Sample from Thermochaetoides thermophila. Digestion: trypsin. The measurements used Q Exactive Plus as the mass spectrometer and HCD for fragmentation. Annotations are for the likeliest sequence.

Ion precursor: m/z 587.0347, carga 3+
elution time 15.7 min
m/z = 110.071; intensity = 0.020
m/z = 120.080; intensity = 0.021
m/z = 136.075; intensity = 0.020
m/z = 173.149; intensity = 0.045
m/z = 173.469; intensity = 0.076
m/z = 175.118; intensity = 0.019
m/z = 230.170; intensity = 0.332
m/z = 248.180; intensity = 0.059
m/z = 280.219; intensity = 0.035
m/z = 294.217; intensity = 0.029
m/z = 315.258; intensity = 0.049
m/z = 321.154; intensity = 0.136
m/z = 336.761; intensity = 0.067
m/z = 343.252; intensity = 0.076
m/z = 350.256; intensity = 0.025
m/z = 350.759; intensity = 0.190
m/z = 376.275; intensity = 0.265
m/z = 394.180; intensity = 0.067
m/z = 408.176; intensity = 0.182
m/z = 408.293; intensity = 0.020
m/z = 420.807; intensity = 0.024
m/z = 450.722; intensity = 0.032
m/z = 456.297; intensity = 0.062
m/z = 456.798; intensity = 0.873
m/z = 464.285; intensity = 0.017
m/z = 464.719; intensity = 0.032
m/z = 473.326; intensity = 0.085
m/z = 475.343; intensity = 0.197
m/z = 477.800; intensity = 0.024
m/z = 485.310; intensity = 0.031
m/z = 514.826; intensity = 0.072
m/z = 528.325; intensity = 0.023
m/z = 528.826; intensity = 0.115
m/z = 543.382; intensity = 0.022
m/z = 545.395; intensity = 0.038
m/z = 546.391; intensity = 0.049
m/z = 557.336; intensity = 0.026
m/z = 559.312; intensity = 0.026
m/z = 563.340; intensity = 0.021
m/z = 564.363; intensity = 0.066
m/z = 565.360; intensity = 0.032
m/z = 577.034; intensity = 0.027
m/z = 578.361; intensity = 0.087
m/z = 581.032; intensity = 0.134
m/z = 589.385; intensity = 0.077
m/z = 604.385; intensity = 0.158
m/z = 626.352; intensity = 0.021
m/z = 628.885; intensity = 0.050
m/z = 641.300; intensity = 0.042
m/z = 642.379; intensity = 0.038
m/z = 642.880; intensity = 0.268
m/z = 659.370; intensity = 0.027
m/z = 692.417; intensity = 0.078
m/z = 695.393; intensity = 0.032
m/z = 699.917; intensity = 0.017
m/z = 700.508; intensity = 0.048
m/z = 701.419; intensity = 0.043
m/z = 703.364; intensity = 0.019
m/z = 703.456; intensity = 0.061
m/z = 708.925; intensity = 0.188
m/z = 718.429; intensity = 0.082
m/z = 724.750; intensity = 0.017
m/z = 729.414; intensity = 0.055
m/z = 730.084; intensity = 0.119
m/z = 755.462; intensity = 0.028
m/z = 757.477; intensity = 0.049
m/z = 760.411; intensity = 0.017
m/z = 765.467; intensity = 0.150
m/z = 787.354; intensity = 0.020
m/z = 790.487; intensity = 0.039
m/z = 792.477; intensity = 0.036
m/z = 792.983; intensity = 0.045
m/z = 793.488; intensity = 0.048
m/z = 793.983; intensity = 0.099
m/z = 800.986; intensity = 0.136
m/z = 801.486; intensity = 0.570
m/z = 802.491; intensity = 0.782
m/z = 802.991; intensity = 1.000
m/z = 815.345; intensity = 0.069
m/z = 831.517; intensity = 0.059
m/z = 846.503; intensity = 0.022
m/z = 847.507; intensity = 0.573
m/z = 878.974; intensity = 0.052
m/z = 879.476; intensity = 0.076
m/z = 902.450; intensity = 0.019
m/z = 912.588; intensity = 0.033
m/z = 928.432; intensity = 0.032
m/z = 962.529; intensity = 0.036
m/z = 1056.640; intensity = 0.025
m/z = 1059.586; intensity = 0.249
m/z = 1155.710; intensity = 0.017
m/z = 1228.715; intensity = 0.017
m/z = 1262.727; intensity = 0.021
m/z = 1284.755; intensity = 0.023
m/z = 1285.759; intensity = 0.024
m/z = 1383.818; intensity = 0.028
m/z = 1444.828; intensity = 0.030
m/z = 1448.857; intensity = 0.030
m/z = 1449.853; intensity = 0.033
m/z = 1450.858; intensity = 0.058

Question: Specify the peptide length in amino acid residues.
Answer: Residue count: 10.

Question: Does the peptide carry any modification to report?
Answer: Yes. Reportable: a TMT 6/10/11-plex tag on the N-terminus, a TMT 6/10/11-plex tag on K2 and a TMT 6/10/11-plex tag on K10.

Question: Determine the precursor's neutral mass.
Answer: Take the m/z, subtract 1.00728, multiply what remains by 3, and you get 1758.082 Da.

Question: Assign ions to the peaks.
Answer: 376.28 = y1, 475.34 = y2, 604.39 = y3, 703.46 = y4, 790.49 = y5, 847.51 = y6, 962.53 = y7, 1059.59 = y8, 708.93 = y9^2, 343.25 = b1, 700.51 = b2, 350.76 = b2^2, 912.59 = b4, 456.80 = b4^2, 485.31 = b5^2, 1056.64 = b6, 528.83 = b6^2, 1155.71 = b7, 578.36 = b7^2, 1284.76 = b8, 642.88 = b8^2, 1383.82 = b9, 692.42 = b9^2, 699.92 = y9-18^2, 315.26 = a1, 581.03 = parent-18^3, 230.17 = tag ion, 1285.76 = b8 isotope

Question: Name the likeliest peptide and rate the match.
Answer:
1. (tmt)-IK(tmt)PDGSVEVK(tmt) (very strong)

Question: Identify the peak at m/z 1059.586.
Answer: The identity of the m/z 1059.586 peak is y8: the last 8 residues (PDGSVEVK), charge 1+.

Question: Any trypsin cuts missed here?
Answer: It has none.

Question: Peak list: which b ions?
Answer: b1, b2, b4, b5, b6, b7, b8 and b9.

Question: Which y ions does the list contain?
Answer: y1, y2, y3, y4, y5, y6, y7, y8 and y9.